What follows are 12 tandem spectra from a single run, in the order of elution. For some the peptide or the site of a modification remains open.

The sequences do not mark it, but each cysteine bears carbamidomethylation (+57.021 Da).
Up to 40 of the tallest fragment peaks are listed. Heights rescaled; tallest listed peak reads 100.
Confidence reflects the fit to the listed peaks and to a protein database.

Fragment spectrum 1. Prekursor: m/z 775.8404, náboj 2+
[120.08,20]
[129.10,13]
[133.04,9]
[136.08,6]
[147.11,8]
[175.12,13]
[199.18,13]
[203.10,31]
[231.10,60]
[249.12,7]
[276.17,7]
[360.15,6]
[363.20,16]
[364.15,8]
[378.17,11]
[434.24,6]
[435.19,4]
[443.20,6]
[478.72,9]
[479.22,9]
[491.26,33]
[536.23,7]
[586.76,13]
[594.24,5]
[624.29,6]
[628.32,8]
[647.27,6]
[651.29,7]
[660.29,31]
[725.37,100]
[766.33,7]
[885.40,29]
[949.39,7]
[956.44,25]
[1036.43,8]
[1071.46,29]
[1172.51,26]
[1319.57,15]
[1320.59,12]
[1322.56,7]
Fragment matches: [(175.12, "y1 +R"), (276.17, "y2 +T"), (363.20, "y3 +S"), (434.24, "y4 +A"), (491.26, "y5 +G"), (628.32, "y6 +H"), (725.37, "y7 +P"), (885.40, "y8 +C"), (443.20, "y8²⁺"), (956.44, "y9 +A"), (478.72, "y9²⁺"), (1071.46, "y10 +D"), (536.23, "y10²⁺"), (1172.51, "y11 +T"), (586.76, "y11²⁺"), (1319.57, "y12 +F"), (660.29, "y12²⁺"), (231.10, "b2 +TE"), (378.17, "b3 +F"), (479.22, "b4 +T"), (594.24, "b5 +D"), (651.29, "y12-H2O²⁺"), (360.15, "b3-H2O"), (647.27, "b6-H2O"), (203.10, "a2"), (766.33, "precursor-H2O²⁺"), (249.12, "int. FT"), (364.15, "int. FTD"), (435.19, "int. FTDA"), (120.08, "imm(F)"), (133.04, "imm(C(cam))")]
Candidate sequences:
1. TEFTDACPHGASTR at M+1	0.99
Observed mass: 1549.666 Da (M+1 peak)

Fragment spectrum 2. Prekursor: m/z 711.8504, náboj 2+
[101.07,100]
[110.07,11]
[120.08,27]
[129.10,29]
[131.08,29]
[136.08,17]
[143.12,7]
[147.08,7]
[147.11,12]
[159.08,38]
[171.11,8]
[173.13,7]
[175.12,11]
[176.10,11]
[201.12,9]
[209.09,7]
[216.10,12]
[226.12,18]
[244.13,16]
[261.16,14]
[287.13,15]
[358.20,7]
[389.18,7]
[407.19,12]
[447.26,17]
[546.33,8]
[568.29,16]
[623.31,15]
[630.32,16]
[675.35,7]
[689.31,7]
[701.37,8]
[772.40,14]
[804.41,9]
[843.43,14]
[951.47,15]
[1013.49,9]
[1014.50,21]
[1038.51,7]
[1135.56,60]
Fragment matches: [(147.11, "y1 +K"), (261.16, "y2 +N"), (447.26, "y4 +SV"), (546.33, "y5 +V"), (804.41, "y7 +EE"), (1038.51, "y9 +SF"), (1135.56, "y10 +P"), (568.29, "y10²⁺"), (159.08, "b2 +SA"), (287.13, "b3 +Q"), (129.10, "y1-H2O"), (244.13, "y2-NH3"), (623.31, "y11-H2O²⁺"), (131.08, "a2"), (226.12, "int. QP"), (689.31, "int. PSFEEV"), (101.07, "imm(Q)"), (120.08, "imm(F)")]
Candidate sequences:
1. SAQPSFEEVSVNK at M+1	0.99
Observed mass: 1421.686 Da (M+1 peak)

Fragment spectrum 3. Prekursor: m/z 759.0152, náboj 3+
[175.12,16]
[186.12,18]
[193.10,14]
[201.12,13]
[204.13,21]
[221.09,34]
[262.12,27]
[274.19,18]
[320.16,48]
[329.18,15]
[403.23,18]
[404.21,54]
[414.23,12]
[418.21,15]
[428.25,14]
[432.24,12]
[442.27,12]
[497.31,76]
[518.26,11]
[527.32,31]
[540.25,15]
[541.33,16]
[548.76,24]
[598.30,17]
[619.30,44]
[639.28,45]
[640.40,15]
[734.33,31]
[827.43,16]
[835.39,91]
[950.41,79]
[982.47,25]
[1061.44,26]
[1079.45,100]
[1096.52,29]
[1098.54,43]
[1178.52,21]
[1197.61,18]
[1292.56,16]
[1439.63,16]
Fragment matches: [(175.12, "y1 +R"), (274.19, "y2 +V"), (403.23, "y3 +E"), (518.26, "y4 +D"), (619.30, "y5 +T"), (734.33, "y6 +D"), (950.41, "y8 +DT"), (1079.45, "y9 +E"), (1178.52, "y10 +V"), (1292.56, "y11 +N"), (639.28, "b6"), (418.21, "b8²⁺ +PV"), (982.47, "b9 +F"), (1096.52, "b10 +N"), (548.76, "b10²⁺"), (598.30, "b11²⁺ +V"), (1061.44, "y9-H2O"), (540.25, "b10-NH3²⁺"), (262.12, "int. FN")]
Candidate sequences:
1. TGQTHNPVFNVEDTDTDEVR at M+1	0.99
Observed mass: 2274.024 Da (M+1 peak)

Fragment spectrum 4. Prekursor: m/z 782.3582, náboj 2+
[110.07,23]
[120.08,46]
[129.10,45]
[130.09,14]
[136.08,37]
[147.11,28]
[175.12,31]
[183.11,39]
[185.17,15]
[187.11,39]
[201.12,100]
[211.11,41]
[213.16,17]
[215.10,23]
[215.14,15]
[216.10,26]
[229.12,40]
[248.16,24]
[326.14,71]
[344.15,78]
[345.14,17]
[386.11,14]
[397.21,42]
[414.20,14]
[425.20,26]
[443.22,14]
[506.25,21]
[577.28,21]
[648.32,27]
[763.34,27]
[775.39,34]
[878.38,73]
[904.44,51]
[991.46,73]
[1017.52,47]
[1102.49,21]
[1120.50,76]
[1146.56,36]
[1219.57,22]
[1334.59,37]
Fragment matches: [(147.11, "y1 +K"), (248.16, "y2 +T"), (506.25, "y4 +EE"), (577.28, "y5 +A"), (648.32, "y6 +A"), (878.38, "y8 +DD"), (991.46, "y9 +I"), (1120.50, "y10 +E"), (1219.57, "y11 +V"), (1334.59, "y12 +D"), (229.12, "b2 +EV"), (344.15, "b3 +D"), (443.22, "b4 +V"), (129.10, "y1-H2O"), (130.09, "y1-NH3"), (1102.49, "y10-H2O"), (211.11, "b2-H2O"), (326.14, "b3-H2O"), (425.20, "b4-H2O"), (201.12, "a2"), (187.11, "int. VD-CO"), (215.10, "int. VD")]
Candidate sequences:
1. EVDVEIDDAAEETK at M+1	0.99
Observed mass: 1562.702 Da (M+1 peak)

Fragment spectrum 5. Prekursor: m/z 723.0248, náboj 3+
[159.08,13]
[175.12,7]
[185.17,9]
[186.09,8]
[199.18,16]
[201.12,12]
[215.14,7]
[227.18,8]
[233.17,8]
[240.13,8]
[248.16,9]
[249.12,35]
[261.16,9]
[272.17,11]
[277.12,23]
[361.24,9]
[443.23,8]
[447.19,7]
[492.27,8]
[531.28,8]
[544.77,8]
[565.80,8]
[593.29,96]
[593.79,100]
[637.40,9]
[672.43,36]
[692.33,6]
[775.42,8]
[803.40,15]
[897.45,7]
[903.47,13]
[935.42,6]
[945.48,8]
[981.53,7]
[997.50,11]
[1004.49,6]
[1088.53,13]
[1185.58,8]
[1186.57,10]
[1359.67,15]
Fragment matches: [(248.16, "y2 +TK"), (361.24, "y3 +I"), (672.43, "y6 +PTL"), (1359.67, "y12"), (945.48, "y17²⁺"), (277.12, "b2 +FE"), (249.12, "a2")]
Candidate sequences:
1. FETAEKTPCGCNVPTLITK at M+1	0.90
Observed mass: 2166.053 Da (M+1 peak)

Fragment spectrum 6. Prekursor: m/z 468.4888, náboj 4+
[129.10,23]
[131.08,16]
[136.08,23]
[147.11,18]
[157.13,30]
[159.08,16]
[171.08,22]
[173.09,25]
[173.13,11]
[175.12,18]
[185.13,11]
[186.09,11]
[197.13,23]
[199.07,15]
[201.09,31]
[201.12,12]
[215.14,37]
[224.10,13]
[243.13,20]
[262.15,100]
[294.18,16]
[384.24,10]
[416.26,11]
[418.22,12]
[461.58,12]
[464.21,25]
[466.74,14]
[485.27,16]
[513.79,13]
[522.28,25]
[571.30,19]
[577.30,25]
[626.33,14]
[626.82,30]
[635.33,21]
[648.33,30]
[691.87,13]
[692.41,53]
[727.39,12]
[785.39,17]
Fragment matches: [(175.12, "y1 +R"), (262.15, "y2 +S"), (464.21, "y4 +SD"), (577.30, "y5 +L"), (648.33, "y6 +A"), (785.39, "y7 +H"), (513.79, "y9²⁺ +KL"), (571.30, "y10²⁺ +D"), (635.33, "y11²⁺ +Q"), (691.87, "y12²⁺ +L"), (461.58, "y12³⁺"), (727.39, "y13²⁺ +A"), (485.27, "y13³⁺"), (626.33, "y11-H2O²⁺"), (626.82, "y11-NH3²⁺"), (199.07, "b2-H2O"), (131.08, "int. SA-CO"), (157.13, "int. AL-CO"), (159.08, "int. SA"), (173.09, "int. AE-CO"), (173.13, "int. LS-CO"), (185.13, "int. AL"), (201.09, "int. AE"), (201.12, "int. LS")]
Candidate sequences:
1. ESAEALQDKLHALSDSR at M+1	0.99
Observed mass: 1869.926 Da (M+1 peak)

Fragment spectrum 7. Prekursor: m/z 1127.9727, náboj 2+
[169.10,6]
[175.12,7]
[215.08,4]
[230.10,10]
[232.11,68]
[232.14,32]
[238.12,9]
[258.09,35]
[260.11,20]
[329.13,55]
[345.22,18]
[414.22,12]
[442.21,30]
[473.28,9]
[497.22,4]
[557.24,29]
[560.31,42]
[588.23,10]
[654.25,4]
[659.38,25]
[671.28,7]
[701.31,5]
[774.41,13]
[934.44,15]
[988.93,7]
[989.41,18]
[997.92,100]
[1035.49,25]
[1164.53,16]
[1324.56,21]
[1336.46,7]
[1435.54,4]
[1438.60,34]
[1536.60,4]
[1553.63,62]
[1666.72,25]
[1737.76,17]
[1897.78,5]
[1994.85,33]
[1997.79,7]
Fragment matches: [(175.12, "y1 +R"), (232.14, "y2 +G"), (345.22, "y3 +L"), (473.28, "y4 +Q"), (560.31, "y5 +S"), (659.38, "y6 +V"), (774.41, "y7 +D"), (934.44, "y8 +C"), (1035.49, "y9 +T"), (1164.53, "y10 +E"), (1324.56, "y11 +C"), (1438.60, "y12 +N"), (1553.63, "y13 +D"), (1666.72, "y14 +I"), (1737.76, "y15 +A"), (1897.78, "y16 +C"), (1994.85, "y17 +P"), (997.92, "y17²⁺"), (260.11, "b2 +CV"), (588.23, "b5 +PCA"), (701.31, "b6 +I"), (1536.60, "y13-NH3"), (989.41, "y17-NH3²⁺"), (232.11, "a2"), (230.10, "int. PC-CO"), (258.09, "int. PC"), (329.13, "int. PCA"), (442.21, "int. PCAI"), (557.24, "int. PCAID"), (671.28, "int. PCAIDN")]
Candidate sequences:
1. CVPCAIDNCETCDVSQLGR at M+1	0.99
Observed mass: 2253.931 Da (M+1 peak)

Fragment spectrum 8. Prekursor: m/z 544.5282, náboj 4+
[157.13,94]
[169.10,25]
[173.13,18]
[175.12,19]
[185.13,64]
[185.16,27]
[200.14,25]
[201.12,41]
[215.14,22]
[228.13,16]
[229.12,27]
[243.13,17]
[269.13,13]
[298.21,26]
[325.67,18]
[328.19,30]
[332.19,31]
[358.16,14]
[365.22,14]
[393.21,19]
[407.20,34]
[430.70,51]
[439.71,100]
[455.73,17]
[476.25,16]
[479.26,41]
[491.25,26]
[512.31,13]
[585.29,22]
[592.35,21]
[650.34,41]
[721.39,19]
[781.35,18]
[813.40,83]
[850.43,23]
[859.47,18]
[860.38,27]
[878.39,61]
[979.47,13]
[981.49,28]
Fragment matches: [(332.19, "y3 +GQK"), (479.26, "y4 +F"), (592.35, "y5 +L"), (721.39, "y6 +E"), (850.43, "y7 +E"), (979.47, "y8 +E"), (269.13, "b4²⁺"), (650.34, "b5 +L"), (325.67, "b5²⁺"), (813.40, "b6 +Y"), (407.20, "b6²⁺"), (455.73, "b7²⁺ +P"), (981.49, "b8 +A"), (491.25, "b8²⁺")]
Candidate sequences:
1. RHENLYPALTEEELFGQK at M+1	0.99
Observed mass: 2174.084 Da (M+1 peak)

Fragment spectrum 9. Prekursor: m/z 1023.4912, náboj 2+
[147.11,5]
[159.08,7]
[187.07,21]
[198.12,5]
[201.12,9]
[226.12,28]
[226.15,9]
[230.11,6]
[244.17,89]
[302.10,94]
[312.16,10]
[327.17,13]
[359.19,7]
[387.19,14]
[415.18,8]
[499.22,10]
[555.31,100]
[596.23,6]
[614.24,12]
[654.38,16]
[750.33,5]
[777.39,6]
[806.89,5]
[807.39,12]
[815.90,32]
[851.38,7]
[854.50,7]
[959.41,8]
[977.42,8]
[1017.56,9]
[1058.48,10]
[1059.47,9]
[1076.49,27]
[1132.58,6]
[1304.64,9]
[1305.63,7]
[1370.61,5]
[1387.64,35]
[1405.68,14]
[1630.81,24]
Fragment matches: [(147.11, "y1 +K"), (244.17, "y2 +P"), (359.19, "y3 +D"), (555.31, "y5 +PV"), (654.38, "y6 +V"), (854.50, "y8 +SI"), (1017.56, "y9 +Y"), (1132.58, "y10 +D"), (1304.64, "y12 +GD"), (1405.68, "y13 +T"), (1630.81, "y15 +PQ"), (815.90, "y15²⁺"), (187.07, "b2 +DA"), (302.10, "b3 +D"), (415.18, "b4 +I"), (226.15, "y2-H2O"), (806.89, "y15-H2O²⁺"), (807.39, "y15-NH3²⁺"), (159.08, "a2"), (387.19, "a4"), (198.12, "int. PQ-CO"), (201.12, "int. SI"), (226.12, "int. PQ"), (230.11, "int. QT"), (312.16, "int. PVD"), (327.17, "int. PQT"), (499.22, "int. PQTGD"), (614.24, "int. PQTGDD")]
Candidate sequences:
1. DADIPQTGDDYSIVPVDPK at M+1	0.99
Observed mass: 2044.968 Da (M+1 peak)

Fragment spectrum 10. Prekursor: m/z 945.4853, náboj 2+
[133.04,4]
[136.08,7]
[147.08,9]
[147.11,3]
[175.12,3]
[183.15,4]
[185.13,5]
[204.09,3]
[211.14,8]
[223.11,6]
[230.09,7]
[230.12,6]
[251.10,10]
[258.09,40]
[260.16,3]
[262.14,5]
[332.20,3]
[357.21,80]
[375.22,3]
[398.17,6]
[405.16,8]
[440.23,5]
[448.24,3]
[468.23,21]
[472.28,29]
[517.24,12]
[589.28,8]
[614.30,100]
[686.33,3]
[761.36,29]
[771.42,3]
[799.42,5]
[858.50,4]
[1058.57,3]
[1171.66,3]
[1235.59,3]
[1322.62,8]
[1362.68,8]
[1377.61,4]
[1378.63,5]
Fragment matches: [(147.11, "y1 +K"), (262.14, "y2 +D"), (375.22, "y3 +I"), (472.28, "y4 +P"), (1058.57, "y10"), (1171.66, "y11 +L"), (230.12, "b2 +TQ"), (357.21, "y3-H2O")]
Candidate sequences:
1. TQEDGSVLSSDALIPIDK at M+2	0.80
Observed mass: 1888.956 Da (M+2 peak)

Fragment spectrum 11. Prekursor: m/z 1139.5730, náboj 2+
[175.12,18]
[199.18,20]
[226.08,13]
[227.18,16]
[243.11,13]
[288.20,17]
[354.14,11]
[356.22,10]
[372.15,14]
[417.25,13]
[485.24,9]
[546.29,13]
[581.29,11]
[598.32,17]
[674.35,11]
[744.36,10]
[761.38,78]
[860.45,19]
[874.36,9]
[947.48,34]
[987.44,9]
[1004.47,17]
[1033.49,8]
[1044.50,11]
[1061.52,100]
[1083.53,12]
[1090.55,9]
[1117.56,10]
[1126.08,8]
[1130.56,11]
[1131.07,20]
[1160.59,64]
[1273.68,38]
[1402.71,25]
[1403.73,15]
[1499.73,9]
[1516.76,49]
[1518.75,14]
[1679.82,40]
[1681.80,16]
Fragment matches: [(175.12, "y1 +R"), (288.20, "y2 +L"), (417.25, "y3 +E"), (546.29, "y4 +E"), (674.35, "y5 +Q"), (860.45, "y7 +VS"), (947.48, "y8 +S"), (1061.52, "y9 +N"), (1160.59, "y10 +V"), (1273.68, "y11 +L"), (1402.71, "y12 +E"), (1679.82, "y14 +YN"), (227.18, "b2 +LI"), (356.22, "b3 +E"), (598.32, "b5 +NQ"), (761.38, "b6 +Y"), (1004.47, "b8 +NE"), (1117.56, "b9 +L"), (1516.76, "b13"), (1044.50, "y9-NH3"), (581.29, "b5-NH3"), (744.36, "b6-NH3"), (987.44, "b8-NH3"), (1499.73, "b13-NH3"), (199.18, "a2"), (1130.56, "precursor-NH3²⁺"), (243.11, "int. NQ"), (354.14, "int. ENQ-H2O"), (372.15, "int. ENQ"), (485.24, "int. IENQ"), (1131.07, "precursor-NH3²⁺ iso1")]
Candidate sequences:
1. LIENQYNELVNSVSQEELR at M+1	0.99
Observed mass: 2277.131 Da (M+1 peak)

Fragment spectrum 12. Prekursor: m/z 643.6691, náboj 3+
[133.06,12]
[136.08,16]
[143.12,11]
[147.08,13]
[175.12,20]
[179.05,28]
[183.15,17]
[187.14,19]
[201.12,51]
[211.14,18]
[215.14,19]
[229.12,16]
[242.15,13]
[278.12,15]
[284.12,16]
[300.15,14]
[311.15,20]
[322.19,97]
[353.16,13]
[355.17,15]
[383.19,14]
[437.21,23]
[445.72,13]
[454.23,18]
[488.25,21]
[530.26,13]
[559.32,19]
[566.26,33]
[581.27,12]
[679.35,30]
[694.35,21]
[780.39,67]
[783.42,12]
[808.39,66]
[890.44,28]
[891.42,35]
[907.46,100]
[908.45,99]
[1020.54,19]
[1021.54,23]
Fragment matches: [(175.12, "y1 +R"), (322.19, "y2 +F"), (437.21, "y3 +D"), (566.26, "y4 +E"), (679.35, "y5 +L"), (780.39, "y6 +T"), (908.45, "y7 +Q"), (1021.54, "y8 +I"), (229.12, "b2 +DI"), (581.27, "b5 +QSH"), (694.35, "b6 +L"), (808.39, "b7 +N"), (907.46, "b8 +V"), (454.23, "b8²⁺"), (1020.54, "b9 +I"), (891.42, "y7-NH3"), (890.44, "b8-NH3"), (445.72, "b8-NH3²⁺"), (201.12, "a2"), (187.14, "int. TL-CO"), (215.14, "int. TL"), (242.15, "int. IQ"), (353.16, "int. QSH")]
Candidate sequences:
1. DIQSHLNVIQTLEDFR at M+1	0.99
Observed mass: 1927.985 Da (M+1 peak)

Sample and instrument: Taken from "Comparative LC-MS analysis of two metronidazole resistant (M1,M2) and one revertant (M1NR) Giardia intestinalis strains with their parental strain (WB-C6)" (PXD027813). Taxon: Giardia lamblia ATCC 50803. The sample: material: trophozoite cells; medium: TYI-S-33; strain: WB-C6; genotype: parental, metronidazole sensitive. The sample was digested using trypsin. The mass spectrometer used was Q Exactive Plus, with HCD as the fragmentation method.